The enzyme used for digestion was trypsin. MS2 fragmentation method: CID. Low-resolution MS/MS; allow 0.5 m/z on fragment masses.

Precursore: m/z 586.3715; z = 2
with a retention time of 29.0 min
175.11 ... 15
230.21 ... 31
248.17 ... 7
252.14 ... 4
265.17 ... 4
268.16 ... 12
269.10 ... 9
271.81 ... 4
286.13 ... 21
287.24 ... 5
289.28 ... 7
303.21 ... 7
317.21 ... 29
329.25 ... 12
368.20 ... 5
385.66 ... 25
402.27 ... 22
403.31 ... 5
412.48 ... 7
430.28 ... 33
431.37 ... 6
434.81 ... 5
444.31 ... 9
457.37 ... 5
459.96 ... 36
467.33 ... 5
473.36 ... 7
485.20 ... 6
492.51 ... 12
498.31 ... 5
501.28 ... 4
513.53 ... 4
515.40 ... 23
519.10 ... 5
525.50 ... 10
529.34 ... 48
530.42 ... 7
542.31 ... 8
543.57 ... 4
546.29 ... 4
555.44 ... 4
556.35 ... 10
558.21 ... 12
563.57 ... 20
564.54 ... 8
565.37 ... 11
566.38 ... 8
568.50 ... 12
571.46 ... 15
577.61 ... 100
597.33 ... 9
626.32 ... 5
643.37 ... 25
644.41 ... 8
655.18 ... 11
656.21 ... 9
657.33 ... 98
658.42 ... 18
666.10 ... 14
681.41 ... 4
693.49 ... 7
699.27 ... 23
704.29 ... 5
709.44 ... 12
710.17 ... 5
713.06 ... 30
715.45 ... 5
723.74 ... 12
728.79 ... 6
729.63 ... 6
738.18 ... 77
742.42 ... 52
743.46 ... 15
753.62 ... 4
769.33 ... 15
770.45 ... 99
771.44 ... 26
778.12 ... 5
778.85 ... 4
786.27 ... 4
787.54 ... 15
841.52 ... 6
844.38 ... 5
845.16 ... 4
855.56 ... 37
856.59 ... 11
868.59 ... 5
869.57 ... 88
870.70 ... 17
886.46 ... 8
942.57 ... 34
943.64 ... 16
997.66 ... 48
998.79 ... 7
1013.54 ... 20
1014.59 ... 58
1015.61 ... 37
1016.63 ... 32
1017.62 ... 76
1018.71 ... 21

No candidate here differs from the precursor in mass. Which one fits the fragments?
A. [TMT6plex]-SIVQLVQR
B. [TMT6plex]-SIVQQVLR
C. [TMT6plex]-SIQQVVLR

A - [TMT6plex]-SIVQLVQR. b and y ions with a match: 14 for A, 10 for B and 7 for C.

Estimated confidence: near certain
Ions assigned: y1 at 175.11, y2 at 303.21, y4 at 515.40, y5 at 643.37, y6 at 742.42, y7 at 855.56, b1 at 317.21, b2 at 430.28, b3 at 529.34, b4 at 657.33, b5 at 770.45, b6 at 869.57, b7 at 997.66, y2-NH3 at 286.13, y4-NH3 at 498.31, y5-NH3 at 626.32, a1 at 289.28, a3 at 501.28, a6 at 841.52, y3 or a2 at 402.27, precursor-H2O 2+ at 577.61, b2 isotope at 431.37, b3 isotope at 530.42, y5 isotope at 644.41, b4 isotope at 658.42, y6 isotope at 743.46, b5 isotope at 771.44, y7 isotope at 856.59, b6 isotope at 870.70, b7 isotope at 998.79